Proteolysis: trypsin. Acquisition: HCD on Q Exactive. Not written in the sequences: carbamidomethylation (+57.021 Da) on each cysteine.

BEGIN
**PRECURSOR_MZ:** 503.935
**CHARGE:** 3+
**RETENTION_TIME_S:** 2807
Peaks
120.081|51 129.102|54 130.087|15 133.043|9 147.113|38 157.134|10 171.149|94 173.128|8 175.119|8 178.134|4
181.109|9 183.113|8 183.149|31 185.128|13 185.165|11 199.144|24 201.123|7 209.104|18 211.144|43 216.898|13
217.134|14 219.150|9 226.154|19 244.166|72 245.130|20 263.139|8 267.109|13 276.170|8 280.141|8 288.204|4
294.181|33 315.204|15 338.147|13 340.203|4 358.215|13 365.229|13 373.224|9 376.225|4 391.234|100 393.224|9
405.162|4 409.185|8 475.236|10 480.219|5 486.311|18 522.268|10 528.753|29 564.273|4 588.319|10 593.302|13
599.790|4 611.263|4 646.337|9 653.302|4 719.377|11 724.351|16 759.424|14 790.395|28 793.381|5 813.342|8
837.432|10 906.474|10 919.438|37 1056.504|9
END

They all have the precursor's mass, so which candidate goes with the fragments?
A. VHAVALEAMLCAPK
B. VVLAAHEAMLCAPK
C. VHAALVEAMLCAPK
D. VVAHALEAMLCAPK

B, that is, VVLAAHEAMLCAPK. Matched ions (b and y): 7 for A, 12 for B, 7 for C and 8 for D.

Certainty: 0.99
Annotation: y1-H2O (129.102) | y1-NH3 (130.087) | C(cam) immonium (133.043) | y1 (147.113) | a2 (171.149) | b2 (199.144) | y2-H2O (226.154) | y2 (244.166) | internal AAH (280.141) | y3 (315.204) | internal AHE (338.147) | internal LAAH (393.224) | internal MLC (405.162) | internal AAHE (409.185) | y4 (475.236) | y9^2 (528.753) | y10^2 (564.273) | y5 (588.319) | y11^2 (599.790) | y7 (790.395) | y8 (919.438) | y9 (1056.504)